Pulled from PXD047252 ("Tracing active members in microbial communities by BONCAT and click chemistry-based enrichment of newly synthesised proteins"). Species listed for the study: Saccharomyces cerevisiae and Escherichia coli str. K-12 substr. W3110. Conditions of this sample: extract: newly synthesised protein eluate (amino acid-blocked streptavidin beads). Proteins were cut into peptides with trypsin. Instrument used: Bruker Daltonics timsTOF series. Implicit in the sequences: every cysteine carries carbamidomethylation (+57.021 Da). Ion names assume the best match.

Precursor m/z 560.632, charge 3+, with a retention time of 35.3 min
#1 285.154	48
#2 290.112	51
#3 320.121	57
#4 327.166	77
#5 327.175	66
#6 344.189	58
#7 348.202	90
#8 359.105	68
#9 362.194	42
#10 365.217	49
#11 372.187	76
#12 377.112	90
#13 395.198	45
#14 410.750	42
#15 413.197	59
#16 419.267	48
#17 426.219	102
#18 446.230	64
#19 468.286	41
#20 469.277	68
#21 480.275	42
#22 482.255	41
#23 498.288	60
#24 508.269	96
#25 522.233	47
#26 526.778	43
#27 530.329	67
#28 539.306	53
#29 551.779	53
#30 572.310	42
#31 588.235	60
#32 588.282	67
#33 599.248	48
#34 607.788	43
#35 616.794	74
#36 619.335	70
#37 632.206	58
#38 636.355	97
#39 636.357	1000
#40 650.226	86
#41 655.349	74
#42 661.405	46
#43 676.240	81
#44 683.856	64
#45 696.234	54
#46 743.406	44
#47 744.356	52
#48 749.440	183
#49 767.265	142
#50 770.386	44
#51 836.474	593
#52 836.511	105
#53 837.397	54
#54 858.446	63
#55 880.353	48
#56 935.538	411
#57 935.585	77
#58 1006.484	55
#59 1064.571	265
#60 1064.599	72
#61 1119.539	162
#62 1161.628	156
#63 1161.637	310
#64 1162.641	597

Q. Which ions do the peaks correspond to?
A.
y6 636.357
y8 836.474
y9 935.538
y11 1161.637
y10 1064.571
y7 749.440
y4 426.219
int. PLH 348.202
b4 372.187
y6-NH3 619.335
y5 539.306
int. AVN 285.154
y11-H2O^2+ 572.310

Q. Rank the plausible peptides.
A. SAVNFPEVSLPLHGGR
Confidence: firm, 99%
Close rivals: nothing close

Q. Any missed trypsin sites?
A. There are none.

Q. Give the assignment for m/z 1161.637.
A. The peak at m/z 1161.637 belongs to y11, i.e. the last 11 residues (PEVSLPLHGGR), charge 1+.

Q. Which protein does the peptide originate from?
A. D-3-phosphoglycerate dehydrogenase (serA, P0A9T2, Escherichia coli), residues 323 to 338.